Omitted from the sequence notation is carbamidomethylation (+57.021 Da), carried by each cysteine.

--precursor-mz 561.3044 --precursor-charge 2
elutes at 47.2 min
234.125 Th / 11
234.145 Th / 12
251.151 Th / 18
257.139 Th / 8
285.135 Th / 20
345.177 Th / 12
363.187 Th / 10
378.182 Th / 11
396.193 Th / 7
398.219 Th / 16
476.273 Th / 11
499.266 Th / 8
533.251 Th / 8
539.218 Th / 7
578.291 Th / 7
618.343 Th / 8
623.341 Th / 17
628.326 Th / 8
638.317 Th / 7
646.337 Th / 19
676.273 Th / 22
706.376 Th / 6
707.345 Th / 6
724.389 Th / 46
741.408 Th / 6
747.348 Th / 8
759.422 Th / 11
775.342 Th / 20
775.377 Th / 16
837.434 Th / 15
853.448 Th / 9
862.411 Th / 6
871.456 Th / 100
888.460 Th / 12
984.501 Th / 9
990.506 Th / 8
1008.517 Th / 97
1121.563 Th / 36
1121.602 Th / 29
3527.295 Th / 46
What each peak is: 234.145 = y2 | 251.151 = b2 | 257.139 = int HF-CO | 285.135 = int HF | 345.177 = y3-H2O | 363.187 = y3 | 378.182 = int FTF-H2O | 396.193 = int FTF | 398.219 = b3 | 476.273 = y4 | 499.266 = b4 | 533.251 = int HFTF | 618.343 = a5 | 623.341 = y5 | 628.326 = b5-H2O | 646.337 = b5 | 706.376 = y6-H2O | 724.389 = y6 | 741.408 = b6-H2O | 759.422 = b6 | 853.448 = y7-H2O | 871.456 = y7 | 888.460 = b7 | 990.506 = y8-H2O | 1008.517 = y8 | 1121.602 = precursor
Peptide: LHFTFLESK
Probability: 0.99
Other candidates: none in contention
Elemental formula: C54H80N12O14
Calculated mass: 1120.5917 Da
Precursor error: +2.3 ppm
Matched intensity: 71%
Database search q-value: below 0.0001
Precursor neutral mass: 1120.594 Da
Stretches of unproven order: S8-K9

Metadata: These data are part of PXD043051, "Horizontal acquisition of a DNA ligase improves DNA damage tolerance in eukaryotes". This sample is of Adineta vaga origin. Recorded for this sample: material: whole animal soluble protein extract. The protease here was trypsin. The data come from timsTOF Pro.